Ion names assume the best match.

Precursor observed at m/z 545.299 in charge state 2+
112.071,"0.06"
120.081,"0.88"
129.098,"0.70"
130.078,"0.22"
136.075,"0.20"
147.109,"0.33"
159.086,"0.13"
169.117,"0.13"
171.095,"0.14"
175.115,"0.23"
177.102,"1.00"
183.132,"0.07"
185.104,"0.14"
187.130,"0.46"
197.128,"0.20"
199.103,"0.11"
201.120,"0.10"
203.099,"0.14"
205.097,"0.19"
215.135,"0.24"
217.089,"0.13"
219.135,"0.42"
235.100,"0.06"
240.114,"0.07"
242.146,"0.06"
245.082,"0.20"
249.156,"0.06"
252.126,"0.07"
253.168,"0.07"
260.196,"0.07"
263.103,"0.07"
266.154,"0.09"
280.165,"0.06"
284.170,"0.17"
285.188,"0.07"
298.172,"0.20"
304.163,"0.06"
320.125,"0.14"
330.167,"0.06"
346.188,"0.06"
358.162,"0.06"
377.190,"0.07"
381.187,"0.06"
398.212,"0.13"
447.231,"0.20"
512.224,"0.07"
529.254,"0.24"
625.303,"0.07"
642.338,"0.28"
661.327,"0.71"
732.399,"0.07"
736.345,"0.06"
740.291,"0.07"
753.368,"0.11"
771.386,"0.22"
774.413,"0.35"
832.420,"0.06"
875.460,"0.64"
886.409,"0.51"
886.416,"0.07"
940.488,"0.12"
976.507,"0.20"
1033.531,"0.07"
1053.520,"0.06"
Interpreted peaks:
| m/z | ion |
|---|---|
| 447.23 | y4 |
| 661.33 | y6 +DV |
| 774.41 | y7 +L |
| 875.46 | y8 +T |
| 976.51 | y9 +T |
| 197.13 | b2-H2O |
| 330.17 | internal-TLD |
Proposed sequence: LTTLDVTGNR, 99%
PTMs: none | Theoretical neutral mass: 1088.5826 Da | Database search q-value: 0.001

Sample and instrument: Enzyme: trypsin.